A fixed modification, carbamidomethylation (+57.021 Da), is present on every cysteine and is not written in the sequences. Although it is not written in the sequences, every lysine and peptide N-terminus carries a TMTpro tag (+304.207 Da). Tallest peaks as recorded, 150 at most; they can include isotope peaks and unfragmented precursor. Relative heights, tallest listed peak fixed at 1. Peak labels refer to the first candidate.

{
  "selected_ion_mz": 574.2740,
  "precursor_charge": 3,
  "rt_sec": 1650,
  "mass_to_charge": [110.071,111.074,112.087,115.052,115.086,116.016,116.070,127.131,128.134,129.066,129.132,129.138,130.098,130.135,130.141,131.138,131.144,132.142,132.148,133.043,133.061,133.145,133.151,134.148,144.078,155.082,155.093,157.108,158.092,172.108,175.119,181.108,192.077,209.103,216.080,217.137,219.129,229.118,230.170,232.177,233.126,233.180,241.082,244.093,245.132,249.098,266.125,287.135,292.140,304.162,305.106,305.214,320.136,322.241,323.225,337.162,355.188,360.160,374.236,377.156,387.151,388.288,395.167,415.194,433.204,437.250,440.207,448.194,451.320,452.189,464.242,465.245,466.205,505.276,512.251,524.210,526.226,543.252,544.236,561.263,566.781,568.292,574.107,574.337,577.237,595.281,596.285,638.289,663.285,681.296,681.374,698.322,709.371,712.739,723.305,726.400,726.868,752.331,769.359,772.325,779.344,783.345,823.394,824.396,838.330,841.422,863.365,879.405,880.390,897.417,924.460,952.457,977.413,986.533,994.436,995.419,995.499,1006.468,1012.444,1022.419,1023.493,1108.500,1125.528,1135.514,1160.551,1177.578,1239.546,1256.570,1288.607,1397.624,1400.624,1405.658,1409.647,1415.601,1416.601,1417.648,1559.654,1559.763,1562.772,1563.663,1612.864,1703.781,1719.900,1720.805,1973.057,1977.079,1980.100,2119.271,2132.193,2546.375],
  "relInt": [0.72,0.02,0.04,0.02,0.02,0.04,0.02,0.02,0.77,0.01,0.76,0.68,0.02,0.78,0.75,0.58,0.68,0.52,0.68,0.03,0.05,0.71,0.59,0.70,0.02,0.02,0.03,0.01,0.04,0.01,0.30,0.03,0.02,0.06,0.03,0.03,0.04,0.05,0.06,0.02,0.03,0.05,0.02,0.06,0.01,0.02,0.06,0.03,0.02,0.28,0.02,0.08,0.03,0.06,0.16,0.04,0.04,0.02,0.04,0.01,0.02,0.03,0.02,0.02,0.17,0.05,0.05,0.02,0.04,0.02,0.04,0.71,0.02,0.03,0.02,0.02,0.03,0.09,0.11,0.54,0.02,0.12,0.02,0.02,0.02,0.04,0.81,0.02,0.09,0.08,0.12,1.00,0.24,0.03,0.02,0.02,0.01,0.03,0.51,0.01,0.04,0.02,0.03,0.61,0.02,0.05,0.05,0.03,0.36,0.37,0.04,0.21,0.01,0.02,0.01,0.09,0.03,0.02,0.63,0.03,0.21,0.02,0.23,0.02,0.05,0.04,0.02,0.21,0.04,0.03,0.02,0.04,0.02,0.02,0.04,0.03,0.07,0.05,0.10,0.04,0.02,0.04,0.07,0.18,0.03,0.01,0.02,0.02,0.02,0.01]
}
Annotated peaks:
ion	m/z
y(1) +R	175.119
y(2) +E	304.162
y(3) +E	433.204
y(4) +Q	561.263
y(5) +H	698.322
y(6) +A	769.359
y(7) +Q	897.417
y(8) +D	1012.444
y(9) +I	1125.528
y(10) +M	1256.570
b(1) +C	465.245
b(2) +M	596.285
b(3) +I	709.371
b(4) +D	824.396
b(5) +Q	952.457
b(6) +A	1023.493
b(7) +H	1160.551
b(8) +Q	1288.607
b(9) +E	1417.648
y(1)-H2O	157.108
y(1)-NH3	158.092
y(2)-NH3	287.135
y(3)-H2O	415.194
y(4)-H2O	543.252
y(4)-NH3	544.236
y(5)-NH3	681.296
y(6)-NH3	752.331
y(7)-H2O	879.405
y(7)-NH3	880.390
y(7)-H2O^2	440.207
y(8)-H2O	994.436
y(8)-NH3	995.419
y(9)-NH3	1108.500
y(10)-NH3	1239.546
b(6)-NH3	1006.468
b(9)-NH3	1400.624
a(1)	437.250
a(2)	568.292
a(3)	681.374
a(5)	924.460
a(6)	995.499
precursor	1720.805
int. AH-CO	181.108
int. AH	209.103
int. MI-CO	217.137
int. ID	229.118
int. DQ	244.093
int. MI	245.132
int. HQ	266.125
int. QAH	337.162
int. MID	360.160
int. HQE-H2O	377.156
int. QEE	387.151
int. HQE	395.167
int. DQAH	452.189
int. AHQE	466.205
int. HQEE	524.210
imm H	110.071
imm R-NH3	112.087
imm C(cam)	133.043
whole tag	305.214
reporter	127.131
reporter	128.134
reporter	129.132
reporter	129.138
reporter	130.135
reporter	130.141
reporter	131.138
reporter	131.144
reporter	132.142
reporter	132.148
reporter	133.145
reporter	133.151
reporter	134.148
imm H+i	111.074
Ranking: {"CMIDQAHQEER": 0.99}
Formula: C63[13C]7H114N20[15N]2O24S2; Error: +0.5 ppm; Share of listed intensity explained: 88%; Cleavages seen: 10 of 10; From protein: Eukaryotic translation initiation factor 3 subunit K (Eif3k, A0A8I6AIB7); Organism: Rattus norvegicus; Neutral mass: 1719.800 Da

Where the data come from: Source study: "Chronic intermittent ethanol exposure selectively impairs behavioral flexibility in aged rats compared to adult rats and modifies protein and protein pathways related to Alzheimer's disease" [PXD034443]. The specimen is from Rattus norvegicus. Experimental condition: material: hippocampus; time: aged (70 weeks old at start); tmt mix: ethanol gavage and water gavage rats; fraction: 13. The peptides come from proteins digested with trypsin. The peptides were measured on Q Exactive HF.